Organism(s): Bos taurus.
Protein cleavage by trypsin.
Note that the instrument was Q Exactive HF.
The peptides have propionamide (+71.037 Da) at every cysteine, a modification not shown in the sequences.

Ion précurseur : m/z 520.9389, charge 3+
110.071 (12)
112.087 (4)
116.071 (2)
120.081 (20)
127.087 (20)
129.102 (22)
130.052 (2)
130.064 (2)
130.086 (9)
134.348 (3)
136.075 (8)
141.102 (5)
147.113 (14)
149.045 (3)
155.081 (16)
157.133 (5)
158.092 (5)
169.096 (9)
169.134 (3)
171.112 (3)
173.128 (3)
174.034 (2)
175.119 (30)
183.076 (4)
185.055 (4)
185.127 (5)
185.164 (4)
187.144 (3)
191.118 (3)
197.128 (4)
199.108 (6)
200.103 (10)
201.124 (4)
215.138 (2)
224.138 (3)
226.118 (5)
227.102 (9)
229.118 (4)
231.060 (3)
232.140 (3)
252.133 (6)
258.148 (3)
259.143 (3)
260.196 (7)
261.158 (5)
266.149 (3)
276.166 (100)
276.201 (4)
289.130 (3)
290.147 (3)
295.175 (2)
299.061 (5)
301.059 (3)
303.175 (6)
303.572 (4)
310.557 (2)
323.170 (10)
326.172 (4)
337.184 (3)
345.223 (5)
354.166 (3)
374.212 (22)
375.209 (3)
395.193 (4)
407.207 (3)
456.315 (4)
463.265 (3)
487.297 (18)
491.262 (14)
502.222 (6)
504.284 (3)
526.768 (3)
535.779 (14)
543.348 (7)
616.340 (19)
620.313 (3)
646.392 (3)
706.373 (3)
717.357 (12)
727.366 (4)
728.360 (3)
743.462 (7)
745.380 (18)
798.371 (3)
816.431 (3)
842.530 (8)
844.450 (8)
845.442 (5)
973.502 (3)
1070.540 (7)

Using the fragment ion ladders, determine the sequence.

The precursor has m/z 520.9389 and charge 3+, which gives a neutral mass of 1559.795 Da.

y-ion series, C-terminus onward, starting at 19.018 (water plus a proton):
y1 175.119: +156.101 = R
y2 303.175: +128.056 = Q
y3 374.212: +71.037 = A
y4 487.297: +113.085 = L/I
y5 616.340: +129.043 = E
y6 745.380: +129.040 = E
y7 844.450: +99.070 = V
y8 973.502: +129.052 = E
y9 1070.540: +97.038 = P
The whole peptide (MH+) lies 490.26 above the last y ion, matching a gap that this step does not resolve

Reading from the N-terminal end, the b series starts at a proton (1.007):
b2 155.081: +154.074 = possibly G + P
b3 252.133: +97.052 = P
b4 323.170: +71.037 = A
b6 491.262: +168.092 = possibly A + P
b8 717.357: +226.095 = possibly E + P
b9 816.431: +99.074 = V

The steps fix <154.074>PA<168.092>PEVEELAQR, where a mass stands for residues that they leave open. Each L may be isoleucine.

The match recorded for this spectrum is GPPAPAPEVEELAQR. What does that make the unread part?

- GP: calculated 154.074, observed 154.074
- PA: calculated 168.090, observed 168.092
The whole peptide comes to 1559.794 Da, against 1559.795 measured.

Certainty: secure, 99%
Peak labels: 175.119 [y_1], 303.175 [y_2], 374.212 [y_3], 487.297 [y_4], 616.340 [y_5], 745.380 [y_6], 844.450 [y_7], 973.502 [y_8], 1070.540 [y_9], 535.779 [y_9^2+], 155.081 [b_2], 252.133 [b_3], 323.170 [b_4], 491.262 [b_6], 717.357 [b_8], 816.431 [b_9], 158.092 [y_1-17], 727.366 [y_6-18], 728.360 [y_6-17], 526.768 [y_9-18^2+], 127.087 [a_2], 224.138 [a_3], 295.175 [a_4], 463.265 [a_6], 266.149 [internal PPA], 326.172 [internal PEV], 337.184 [internal PAPA], 395.193 [internal PAPE], 112.087 [R-17 immonium]